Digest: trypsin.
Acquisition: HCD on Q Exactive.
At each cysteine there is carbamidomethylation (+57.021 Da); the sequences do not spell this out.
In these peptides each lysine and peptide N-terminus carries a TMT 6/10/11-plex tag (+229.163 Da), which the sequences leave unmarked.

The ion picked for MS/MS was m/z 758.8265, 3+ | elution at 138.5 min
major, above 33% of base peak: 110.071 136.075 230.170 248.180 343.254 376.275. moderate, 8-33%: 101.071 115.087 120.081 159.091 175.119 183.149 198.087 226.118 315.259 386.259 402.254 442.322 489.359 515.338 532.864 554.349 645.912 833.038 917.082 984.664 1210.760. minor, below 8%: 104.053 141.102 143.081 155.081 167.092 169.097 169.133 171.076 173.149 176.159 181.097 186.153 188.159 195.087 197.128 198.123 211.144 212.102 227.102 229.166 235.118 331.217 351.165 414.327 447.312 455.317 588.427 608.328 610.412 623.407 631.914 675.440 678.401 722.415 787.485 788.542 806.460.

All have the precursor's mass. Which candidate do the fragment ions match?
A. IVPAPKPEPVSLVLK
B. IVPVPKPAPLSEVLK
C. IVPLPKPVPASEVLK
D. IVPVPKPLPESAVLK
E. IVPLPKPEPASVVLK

A, that is, IVPAPKPEPVSLVLK.

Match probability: 0.99
Matched peaks: 230.170 intact tag | 315.259 a1 | 343.254 b1 | 376.275 y1 | 386.259 y5-NH3++ | 414.327 a2 | 442.322 b2 | 489.359 y2 | 532.864 b6++ | 588.427 y3 | 610.412 b4 | 623.407 internal-PAPK | 645.912 b8++ | 787.485 b11++ | 788.542 y5 | 833.038 y11++ | 917.082 y13++ | 984.664 y7 | 1210.760 y9